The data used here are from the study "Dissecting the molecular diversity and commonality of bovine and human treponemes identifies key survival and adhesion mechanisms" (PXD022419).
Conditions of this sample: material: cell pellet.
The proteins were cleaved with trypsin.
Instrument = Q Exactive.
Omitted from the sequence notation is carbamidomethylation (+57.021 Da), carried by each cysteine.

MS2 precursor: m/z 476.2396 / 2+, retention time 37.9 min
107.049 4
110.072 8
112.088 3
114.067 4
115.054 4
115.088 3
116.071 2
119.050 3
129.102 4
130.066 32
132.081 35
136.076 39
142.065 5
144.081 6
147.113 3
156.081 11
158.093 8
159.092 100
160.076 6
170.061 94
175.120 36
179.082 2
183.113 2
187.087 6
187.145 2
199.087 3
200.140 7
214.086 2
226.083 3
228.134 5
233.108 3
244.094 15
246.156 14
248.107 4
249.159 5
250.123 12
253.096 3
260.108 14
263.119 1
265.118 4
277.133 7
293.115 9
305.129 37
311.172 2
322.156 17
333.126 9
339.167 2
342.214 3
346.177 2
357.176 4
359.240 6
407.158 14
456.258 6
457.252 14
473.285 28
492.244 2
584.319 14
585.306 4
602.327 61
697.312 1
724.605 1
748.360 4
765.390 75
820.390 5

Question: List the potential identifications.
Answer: WYENIAR
Match probability: 99%

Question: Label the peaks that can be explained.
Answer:
imm R-NH3: 112.088
imm Y: 136.076
y1-NH3: 158.093
imm W: 159.092
y1: 175.120
internal NI-CO: 200.140
internal EN-H2O: 226.083
internal NI: 228.134
internal EN: 244.094
y2: 246.156
internal YE-CO: 265.118
internal YE: 293.115
a2: 322.156
internal ENI-H2O: 339.167
y3-NH3: 342.214
internal ENI: 357.176
y3: 359.240
internal YEN: 407.158
y4-NH3: 456.258
y4: 473.285
y5-H2O: 584.319
y5-NH3: 585.306
y5: 602.327
y6-NH3: 748.360
y6: 765.390